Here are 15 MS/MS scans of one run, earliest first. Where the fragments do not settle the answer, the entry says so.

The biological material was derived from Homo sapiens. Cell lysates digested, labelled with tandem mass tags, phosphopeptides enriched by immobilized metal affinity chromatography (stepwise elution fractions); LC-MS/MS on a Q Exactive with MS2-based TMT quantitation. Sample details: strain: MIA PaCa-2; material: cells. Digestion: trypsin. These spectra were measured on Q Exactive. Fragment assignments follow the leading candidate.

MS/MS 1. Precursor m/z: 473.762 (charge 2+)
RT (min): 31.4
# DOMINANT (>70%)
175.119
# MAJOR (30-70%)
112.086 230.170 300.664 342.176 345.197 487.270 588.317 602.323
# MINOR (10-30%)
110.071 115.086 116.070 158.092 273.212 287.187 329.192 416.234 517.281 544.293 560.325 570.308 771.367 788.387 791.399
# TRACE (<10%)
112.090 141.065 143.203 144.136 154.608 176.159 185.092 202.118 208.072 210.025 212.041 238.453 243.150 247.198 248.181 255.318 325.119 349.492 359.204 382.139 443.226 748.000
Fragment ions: 175.119 -> y1 +R | 359.204 -> y3 +PS | 602.323 -> y6 +AAT | 345.197 -> b1 +[TMT6plex]-D | 416.234 -> b2 +A | 487.270 -> b3 +A | 588.317 -> b4 +T | 158.092 -> y1-NH3 | 342.176 -> y3-NH3 | 443.226 -> y4-NH3 | 570.308 -> b4-H2O | 560.325 -> a4 | 185.092 -> int PS | 112.086 -> immonium R-NH3 | 230.170 -> cleaved tag
Proposed sequence: [TMT6plex]-DAATPSR
Estimated confidence: 50%

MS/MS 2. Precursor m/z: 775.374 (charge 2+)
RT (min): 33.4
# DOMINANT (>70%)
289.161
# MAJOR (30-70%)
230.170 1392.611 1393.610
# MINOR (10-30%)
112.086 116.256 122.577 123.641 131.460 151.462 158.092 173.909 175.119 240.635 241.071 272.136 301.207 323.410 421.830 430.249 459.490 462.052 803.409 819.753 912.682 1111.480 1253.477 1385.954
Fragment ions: 175.119 -> y1 +R | 289.161 -> y2 +N | 301.207 -> b1 +[TMT6plex]-A | 430.249 -> b2 +E | 803.409 -> b6 | 158.092 -> y1-NH3 | 272.136 -> y2-NH3 | 112.086 -> immonium R-NH3 | 230.170 -> cleaved tag
Proposed sequence: [TMT6plex]-AESTANAGQSDNR
Estimated confidence: 90%
Explained intensity: 50%
Bonds covered: 5 of 12
Organism: Homo sapiens

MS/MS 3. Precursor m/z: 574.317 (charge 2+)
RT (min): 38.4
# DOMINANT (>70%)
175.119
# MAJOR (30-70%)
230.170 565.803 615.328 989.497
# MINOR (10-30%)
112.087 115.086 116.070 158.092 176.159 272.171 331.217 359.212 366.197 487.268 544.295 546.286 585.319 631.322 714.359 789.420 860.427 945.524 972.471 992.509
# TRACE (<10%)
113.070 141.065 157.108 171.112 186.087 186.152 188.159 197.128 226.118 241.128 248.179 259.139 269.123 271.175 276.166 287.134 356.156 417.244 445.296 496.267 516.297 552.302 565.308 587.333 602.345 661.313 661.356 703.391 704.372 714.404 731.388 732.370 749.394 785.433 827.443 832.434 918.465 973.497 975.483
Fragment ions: 175.119 -> y1 +R | 276.166 -> y2 +T | 789.420 -> y8 | 359.212 -> b1 +[TMT6plex]-E | 544.295 -> b3 +GQ | 615.328 -> b4 +A | 714.404 -> b5 +V | 785.433 -> b6 +A | 157.108 -> y1-H2O | 158.092 -> y1-NH3 | 259.139 -> y2-NH3 | 331.217 -> a1 | 516.297 -> a3 | 587.333 -> a4 | 565.308 -> prec-H2O^2 | 565.803 -> prec-NH3^2 | 112.087 -> immonium R-NH3 | 230.170 -> cleaved tag
Proposed sequence: [TMT6plex]-EGQAVASTR
Estimated confidence: 90%
Explained intensity: 47%
Bonds covered: 7 of 8
Organism: Homo sapiens

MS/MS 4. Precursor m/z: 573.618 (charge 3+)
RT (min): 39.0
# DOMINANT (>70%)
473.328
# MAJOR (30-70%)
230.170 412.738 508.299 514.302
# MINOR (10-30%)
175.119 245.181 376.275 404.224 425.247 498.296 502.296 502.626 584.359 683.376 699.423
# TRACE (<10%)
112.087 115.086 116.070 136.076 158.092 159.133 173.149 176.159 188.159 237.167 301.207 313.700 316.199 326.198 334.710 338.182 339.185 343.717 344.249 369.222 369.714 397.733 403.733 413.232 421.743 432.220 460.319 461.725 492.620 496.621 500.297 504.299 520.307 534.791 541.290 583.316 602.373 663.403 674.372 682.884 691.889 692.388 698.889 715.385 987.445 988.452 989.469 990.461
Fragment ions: 376.275 -> y1 +K[TMT6plex] | 473.328 -> y2 +P | 237.167 -> y2^2 | 602.373 -> y3 +E | 699.423 -> y4 +P | 343.717 -> b4^2 | 584.359 -> y3-H2O | 334.710 -> b4-H2O^2 | 461.725 -> b6-H3PO4^2 | 112.087 -> immonium R-NH3 | 230.170 -> cleaved tag
Proposed sequence: [TMT6plex]-RGSRS[Phospho]S[Phospho]PEPK[TMT6plex]
Estimated confidence: 30%
Also possible: [TMT6plex]-RGS[Phospho]RSS[Phospho]PEPK[TMT6plex] 25%; [TMT6plex]-RGS[Phospho]RS[Phospho]SPEPK[TMT6plex] 5%
These differ only in where the modification sits.

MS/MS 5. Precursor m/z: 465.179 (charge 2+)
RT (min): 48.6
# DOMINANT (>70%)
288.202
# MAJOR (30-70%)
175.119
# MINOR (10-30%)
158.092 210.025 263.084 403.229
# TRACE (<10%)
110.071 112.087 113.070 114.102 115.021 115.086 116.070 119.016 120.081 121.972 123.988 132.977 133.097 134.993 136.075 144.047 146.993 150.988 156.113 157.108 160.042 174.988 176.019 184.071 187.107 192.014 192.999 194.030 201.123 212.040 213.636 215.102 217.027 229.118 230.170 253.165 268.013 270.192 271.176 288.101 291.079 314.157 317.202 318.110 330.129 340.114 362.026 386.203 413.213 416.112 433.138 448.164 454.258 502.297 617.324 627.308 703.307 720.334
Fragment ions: none made
Proposed sequence: no confident match

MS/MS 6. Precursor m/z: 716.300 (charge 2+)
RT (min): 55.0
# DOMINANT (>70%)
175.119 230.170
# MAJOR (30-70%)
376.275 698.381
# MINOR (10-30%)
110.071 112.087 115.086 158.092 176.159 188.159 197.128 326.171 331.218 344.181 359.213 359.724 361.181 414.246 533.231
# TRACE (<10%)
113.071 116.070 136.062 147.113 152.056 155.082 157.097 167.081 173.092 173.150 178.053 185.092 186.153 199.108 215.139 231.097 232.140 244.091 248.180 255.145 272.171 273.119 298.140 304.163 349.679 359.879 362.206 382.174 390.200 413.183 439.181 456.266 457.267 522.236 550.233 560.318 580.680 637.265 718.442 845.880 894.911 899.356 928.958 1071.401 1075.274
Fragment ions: 175.119 -> y1 +R | 361.181 -> y3 +AD | 533.231 -> y5 +GD | 390.200 -> b1 +[TMT6plex]-C[Carbamidomethyl] | 550.233 -> b2 +C[Carbamidomethyl] | 637.265 -> b3 +S | 899.356 -> b5 +FD | 1071.401 -> b7 +GD | 158.092 -> y1-NH3 | 273.119 -> y2-NH3 | 362.206 -> a1 | 522.236 -> a2 | 244.091 -> int GDA | 112.087 -> immonium R-NH3 | 230.170 -> cleaved tag
Proposed sequence: [TMT6plex]-C[Carbamidomethyl]C[Carbamidomethyl]SFDGDADR
Estimated confidence: 50%

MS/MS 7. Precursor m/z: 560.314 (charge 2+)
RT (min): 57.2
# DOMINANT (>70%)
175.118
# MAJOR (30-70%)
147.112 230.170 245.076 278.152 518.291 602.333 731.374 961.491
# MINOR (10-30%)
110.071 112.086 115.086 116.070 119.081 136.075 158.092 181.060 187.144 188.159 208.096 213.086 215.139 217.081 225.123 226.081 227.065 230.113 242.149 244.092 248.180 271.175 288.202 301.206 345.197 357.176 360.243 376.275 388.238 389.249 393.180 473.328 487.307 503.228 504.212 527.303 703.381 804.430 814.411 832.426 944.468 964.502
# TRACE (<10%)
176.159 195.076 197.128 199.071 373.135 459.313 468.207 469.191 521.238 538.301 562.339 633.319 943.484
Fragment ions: 175.118 -> y1 +R | 288.202 -> y2 +L | 518.291 -> y4 +TE | 602.333 -> b4 | 703.381 -> b5 +T | 832.426 -> b6 +E | 158.092 -> y1-NH3 | 271.175 -> y2-NH3 | 814.411 -> b6-H2O | 804.430 -> a6 | 112.086 -> immonium R-NH3 | 230.170 -> cleaved tag
Proposed sequence: [TMT6plex]-SSPTTELR
Estimated confidence: 50%

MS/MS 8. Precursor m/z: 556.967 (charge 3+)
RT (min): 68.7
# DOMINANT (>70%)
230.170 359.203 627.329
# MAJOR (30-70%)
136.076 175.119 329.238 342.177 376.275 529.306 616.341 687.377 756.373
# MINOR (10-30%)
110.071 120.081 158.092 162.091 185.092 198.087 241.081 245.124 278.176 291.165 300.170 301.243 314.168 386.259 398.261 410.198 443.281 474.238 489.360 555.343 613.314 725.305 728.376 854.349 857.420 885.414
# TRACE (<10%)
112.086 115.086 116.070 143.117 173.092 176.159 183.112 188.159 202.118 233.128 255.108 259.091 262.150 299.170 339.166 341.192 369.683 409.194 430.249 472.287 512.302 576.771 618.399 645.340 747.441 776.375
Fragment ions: 376.275 -> y1 +K[TMT6plex] | 489.360 -> y2 +I | 618.399 -> y3 +E | 747.441 -> y4 +E | 474.238 -> b2 +[TMT6plex]-ED | 613.314 -> b3-NH3 | 776.375 -> b4-NH3 | 112.086 -> immonium R-NH3 | 136.076 -> immonium Y | 230.170 -> cleaved tag
Proposed sequence: [TMT6plex]-EDRYEEEIK[TMT6plex]
Estimated confidence: 75%

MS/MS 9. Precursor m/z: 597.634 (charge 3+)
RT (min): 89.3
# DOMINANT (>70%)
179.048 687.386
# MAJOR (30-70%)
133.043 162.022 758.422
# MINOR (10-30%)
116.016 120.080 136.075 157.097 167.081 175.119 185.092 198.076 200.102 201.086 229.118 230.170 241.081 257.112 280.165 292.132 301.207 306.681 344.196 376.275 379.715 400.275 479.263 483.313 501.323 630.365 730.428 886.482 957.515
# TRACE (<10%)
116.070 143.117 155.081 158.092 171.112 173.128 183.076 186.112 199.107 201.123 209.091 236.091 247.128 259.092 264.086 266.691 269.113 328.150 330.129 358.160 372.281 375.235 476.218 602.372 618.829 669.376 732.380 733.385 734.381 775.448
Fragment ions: none made
Proposed sequence: no peptide assigned

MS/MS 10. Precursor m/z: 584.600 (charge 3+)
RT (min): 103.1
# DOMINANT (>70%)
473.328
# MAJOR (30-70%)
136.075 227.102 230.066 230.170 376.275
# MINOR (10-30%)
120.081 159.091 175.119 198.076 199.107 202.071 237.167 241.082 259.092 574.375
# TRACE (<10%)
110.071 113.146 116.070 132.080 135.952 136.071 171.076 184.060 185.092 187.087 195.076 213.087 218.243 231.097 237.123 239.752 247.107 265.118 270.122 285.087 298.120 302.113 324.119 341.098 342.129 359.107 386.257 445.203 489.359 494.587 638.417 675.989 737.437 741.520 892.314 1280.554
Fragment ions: none made
Proposed sequence: no reliable match

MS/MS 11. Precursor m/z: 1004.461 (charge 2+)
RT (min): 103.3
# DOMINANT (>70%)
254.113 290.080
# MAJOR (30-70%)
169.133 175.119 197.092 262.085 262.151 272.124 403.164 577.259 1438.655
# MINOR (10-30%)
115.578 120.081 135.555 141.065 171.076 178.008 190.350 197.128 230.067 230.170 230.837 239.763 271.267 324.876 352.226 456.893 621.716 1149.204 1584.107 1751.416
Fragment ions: 175.119 -> y1 +R | 262.151 -> y2 +S | 577.259 -> y5 +EGE | 272.124 -> b3 +[Acetyl]-ATG | 197.092 -> b2-H2O | 254.113 -> b3-H2O
Proposed sequence: [Acetyl]-ATGLGEPVYGLSEDEGESR
Estimated confidence: 60%

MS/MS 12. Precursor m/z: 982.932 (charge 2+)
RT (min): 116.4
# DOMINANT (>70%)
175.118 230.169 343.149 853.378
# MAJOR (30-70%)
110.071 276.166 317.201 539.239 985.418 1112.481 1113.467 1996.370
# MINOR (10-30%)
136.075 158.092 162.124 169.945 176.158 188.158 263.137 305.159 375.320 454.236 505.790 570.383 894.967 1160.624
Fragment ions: 175.118 -> y1 +R | 539.239 -> y4 +GC[Carbamidomethyl]F | 1112.481 -> y9 | 317.201 -> b1 +[TMT6plex]-S | 853.378 -> b5 | 1113.467 -> b7 +ME | 158.092 -> y1-NH3 | 305.159 -> y2-NH3 | 136.075 -> immonium Y | 230.169 -> cleaved tag
Proposed sequence: [TMT6plex]-SYEEDMEIAEGC[Carbamidomethyl]FR
Estimated confidence: 90%
Explained intensity: 51%
Bonds covered: 5 of 13
Organism: Homo sapiens

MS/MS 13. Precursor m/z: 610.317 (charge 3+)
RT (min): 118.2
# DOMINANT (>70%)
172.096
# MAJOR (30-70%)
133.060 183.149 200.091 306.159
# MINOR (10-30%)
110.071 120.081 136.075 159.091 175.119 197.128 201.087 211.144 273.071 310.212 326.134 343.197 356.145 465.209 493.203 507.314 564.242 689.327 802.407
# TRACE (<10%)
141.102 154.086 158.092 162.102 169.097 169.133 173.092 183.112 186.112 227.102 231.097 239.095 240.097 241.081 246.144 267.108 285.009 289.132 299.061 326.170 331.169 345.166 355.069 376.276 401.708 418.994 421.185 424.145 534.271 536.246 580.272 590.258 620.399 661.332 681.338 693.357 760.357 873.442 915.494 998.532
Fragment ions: none made
Proposed sequence: no confident match

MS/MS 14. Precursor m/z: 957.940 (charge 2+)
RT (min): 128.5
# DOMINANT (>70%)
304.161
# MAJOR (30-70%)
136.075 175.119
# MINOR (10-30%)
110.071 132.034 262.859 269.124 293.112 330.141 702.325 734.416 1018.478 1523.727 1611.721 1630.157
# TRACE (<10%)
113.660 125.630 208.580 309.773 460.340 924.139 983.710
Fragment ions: none made
Proposed sequence: no reliable match

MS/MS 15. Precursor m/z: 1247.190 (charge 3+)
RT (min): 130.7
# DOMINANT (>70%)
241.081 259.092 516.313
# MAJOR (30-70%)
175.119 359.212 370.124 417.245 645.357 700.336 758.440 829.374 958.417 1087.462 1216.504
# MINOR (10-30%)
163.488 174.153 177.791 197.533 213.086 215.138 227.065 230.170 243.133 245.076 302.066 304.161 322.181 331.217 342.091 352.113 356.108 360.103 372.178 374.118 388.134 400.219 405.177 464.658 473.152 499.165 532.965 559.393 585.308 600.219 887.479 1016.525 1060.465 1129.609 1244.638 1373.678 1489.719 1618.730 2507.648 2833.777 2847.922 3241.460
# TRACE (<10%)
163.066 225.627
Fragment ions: none made
Proposed sequence: not identified